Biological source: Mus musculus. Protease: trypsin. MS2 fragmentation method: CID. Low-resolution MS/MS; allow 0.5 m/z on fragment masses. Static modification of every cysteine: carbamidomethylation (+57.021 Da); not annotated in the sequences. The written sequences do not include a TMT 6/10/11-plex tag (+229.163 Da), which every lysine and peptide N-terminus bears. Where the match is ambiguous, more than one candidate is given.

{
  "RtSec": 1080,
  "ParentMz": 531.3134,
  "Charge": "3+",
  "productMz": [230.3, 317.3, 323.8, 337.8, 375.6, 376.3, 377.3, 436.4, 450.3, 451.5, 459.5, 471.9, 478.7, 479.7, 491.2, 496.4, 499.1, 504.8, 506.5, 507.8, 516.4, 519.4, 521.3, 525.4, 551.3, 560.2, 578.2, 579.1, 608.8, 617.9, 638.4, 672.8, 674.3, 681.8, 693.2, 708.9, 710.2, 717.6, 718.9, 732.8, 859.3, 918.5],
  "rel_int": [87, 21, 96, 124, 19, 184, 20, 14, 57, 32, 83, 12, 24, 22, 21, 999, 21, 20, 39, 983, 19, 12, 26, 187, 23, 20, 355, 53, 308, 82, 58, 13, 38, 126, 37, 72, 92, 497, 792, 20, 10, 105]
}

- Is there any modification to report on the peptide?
  No, nothing to report.

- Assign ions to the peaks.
  376.3 y1
491.2 y2
578.2 y3
693.2 y4
918.5 y6
459.5 y6++
638.4 y7++
674.3 b2
337.8 b2++
450.3 b4++
507.8 b5++
551.3 b6++
608.8 b7++
525.4 p-H2O+++
377.3 y1 M+1
579.1 y3 M+1

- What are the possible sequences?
  SKPQDSDK, probability 0.99

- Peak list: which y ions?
  y1, y2, y3, y4, y6 and y7.